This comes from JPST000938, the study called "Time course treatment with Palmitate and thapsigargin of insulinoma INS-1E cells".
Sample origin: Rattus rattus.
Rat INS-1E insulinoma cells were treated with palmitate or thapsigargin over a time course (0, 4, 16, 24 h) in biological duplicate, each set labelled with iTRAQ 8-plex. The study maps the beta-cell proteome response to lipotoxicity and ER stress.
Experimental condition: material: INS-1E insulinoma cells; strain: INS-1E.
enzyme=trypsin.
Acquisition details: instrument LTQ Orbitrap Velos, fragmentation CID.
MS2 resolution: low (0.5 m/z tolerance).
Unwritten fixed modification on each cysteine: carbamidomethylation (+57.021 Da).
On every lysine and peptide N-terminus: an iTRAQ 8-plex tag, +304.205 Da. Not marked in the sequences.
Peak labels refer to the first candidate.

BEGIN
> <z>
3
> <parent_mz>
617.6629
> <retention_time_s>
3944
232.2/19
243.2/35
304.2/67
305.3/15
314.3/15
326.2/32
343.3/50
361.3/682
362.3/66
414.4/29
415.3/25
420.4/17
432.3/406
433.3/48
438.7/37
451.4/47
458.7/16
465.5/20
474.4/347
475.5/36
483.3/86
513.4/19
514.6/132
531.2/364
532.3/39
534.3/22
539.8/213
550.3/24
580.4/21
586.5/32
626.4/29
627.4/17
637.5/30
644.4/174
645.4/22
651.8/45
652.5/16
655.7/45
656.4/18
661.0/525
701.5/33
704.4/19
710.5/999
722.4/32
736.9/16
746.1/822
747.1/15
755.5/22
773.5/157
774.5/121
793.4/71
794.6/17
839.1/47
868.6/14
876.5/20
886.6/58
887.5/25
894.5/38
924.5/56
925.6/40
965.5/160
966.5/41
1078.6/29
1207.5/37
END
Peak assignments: y2 +ER 304.2 | y3 +G 361.3 | y4 +A 432.3 | y5 +V 531.2 | y6 +L 644.4 | y7 +E 773.5 | y8 +L 886.6 | b2 +DN 534.3 | b4 +ST 722.4 | b5 +A 793.4 | b6 +T 894.5 | b7 +A 965.5 | b7²⁺ 483.3 | b8 +L 1078.6 | b8²⁺ 539.8 | b9 +E 1207.5 | b10²⁺ +L 661.0 | b11²⁺ +V 710.5 | b12²⁺ +A 746.1 | b14²⁺ +GE 839.1 | y3-H2O 343.3 | y6-H2O 626.4 | b7-H2O²⁺ 474.4 | b11-H2O²⁺ 701.5 | y3 13C 362.3 | y4 13C 433.3 | y5 13C 532.3 | y6 13C 645.4 | b5 13C 794.6 | y8 13C 887.5 | b7 13C 966.5
Possible peptides:
- DNSTATALELVAGER, 99%
Modified residues: only the fixed ones; Chemical formula: C70[13C]7H131N22[15N]O29; Matched intensity: 84%; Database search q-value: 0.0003; Order not shown by the fragments: D1-N2, S3-T4